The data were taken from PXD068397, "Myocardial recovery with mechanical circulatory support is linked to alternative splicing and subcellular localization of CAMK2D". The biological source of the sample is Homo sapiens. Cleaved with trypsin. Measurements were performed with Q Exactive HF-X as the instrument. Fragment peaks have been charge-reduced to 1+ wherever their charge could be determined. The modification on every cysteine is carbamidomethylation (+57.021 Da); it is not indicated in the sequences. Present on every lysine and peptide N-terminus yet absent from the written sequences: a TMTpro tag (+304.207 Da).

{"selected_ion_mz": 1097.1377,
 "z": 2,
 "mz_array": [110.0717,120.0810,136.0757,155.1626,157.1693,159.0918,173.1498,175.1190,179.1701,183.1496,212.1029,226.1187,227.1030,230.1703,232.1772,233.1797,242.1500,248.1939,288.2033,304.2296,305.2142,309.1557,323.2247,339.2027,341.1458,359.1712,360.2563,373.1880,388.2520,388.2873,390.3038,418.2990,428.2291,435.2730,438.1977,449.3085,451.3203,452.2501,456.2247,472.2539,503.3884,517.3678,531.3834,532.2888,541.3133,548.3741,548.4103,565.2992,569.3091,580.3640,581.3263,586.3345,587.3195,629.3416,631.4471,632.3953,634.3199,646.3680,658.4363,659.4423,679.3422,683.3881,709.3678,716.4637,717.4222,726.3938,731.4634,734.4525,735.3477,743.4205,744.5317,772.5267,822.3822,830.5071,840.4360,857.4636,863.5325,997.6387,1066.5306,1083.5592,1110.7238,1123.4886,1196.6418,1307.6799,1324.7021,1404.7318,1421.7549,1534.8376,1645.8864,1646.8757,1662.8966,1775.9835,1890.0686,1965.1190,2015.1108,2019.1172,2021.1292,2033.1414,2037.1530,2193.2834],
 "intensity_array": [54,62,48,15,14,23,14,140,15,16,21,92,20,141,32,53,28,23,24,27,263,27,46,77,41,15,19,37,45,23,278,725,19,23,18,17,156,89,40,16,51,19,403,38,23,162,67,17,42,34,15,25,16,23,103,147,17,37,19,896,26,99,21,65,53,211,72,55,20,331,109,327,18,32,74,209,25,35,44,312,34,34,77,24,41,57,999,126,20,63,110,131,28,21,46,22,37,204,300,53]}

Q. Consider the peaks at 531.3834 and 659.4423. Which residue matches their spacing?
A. The interval measures 128.0589 and matches glutamine (Q), residue mass 128.0586.

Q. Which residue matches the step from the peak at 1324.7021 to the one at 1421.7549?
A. It works out to 97.0528, which fits proline (P) (residue mass 97.0528).

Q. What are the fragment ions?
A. imm(F) at 120.0810; y1 at 175.1190; int(NP) at 212.1029; int(PQ) at 226.1187; int(PE) at 227.1030; int(IQ) at 242.1500; y2 at 288.2033; intact tag at 305.2142; int(NPP) at 309.1557; int(QIP) at 339.2027; int(PEN) at 341.1458; int(PNF) at 359.1712; a1 at 390.3038; b1 at 418.2990; y3 at 435.2730; int(PENP) at 438.1977; int(PPNF) at 456.2247; int(PNFL) at 472.2539; a2 at 503.3884; b2 at 531.3834; y4-NH3 at 532.2888; int(PQLPE) at 565.2992; int(PPNFL) at 569.3091; y5-NH3 at 629.3416; a3 at 631.4471; y5 at 646.3680; b3 at 659.4423; int(PQLPEN) at 679.3422; y6-NH3 at 726.3938; y6 at 743.4205; a4 at 744.5317; b4 at 772.5267; y7-NH3 at 840.4360; y7 at 857.4636; b6 at 997.6387; y9-NH3 at 1066.5306; y9 at 1083.5592; b7 at 1110.7238; y10 at 1196.6418; y11-NH3 at 1307.6799; y11 at 1324.7021; y12-NH3 at 1404.7318; y12 at 1421.7549; y13 at 1534.8376; y14 at 1662.8966; y15 at 1775.9835; precursor at 2193.2834

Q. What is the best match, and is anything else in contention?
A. LIQIPQLPENPPNFLR - 0.99

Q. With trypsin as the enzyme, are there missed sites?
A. None present.

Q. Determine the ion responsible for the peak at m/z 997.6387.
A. The m/z 997.6387 peak is b6, meaning the first 6 residues (LIQIPQ), charge 1+.

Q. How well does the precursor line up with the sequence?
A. The calculated m/z is 1097.1394, so the error is -1.5 ppm.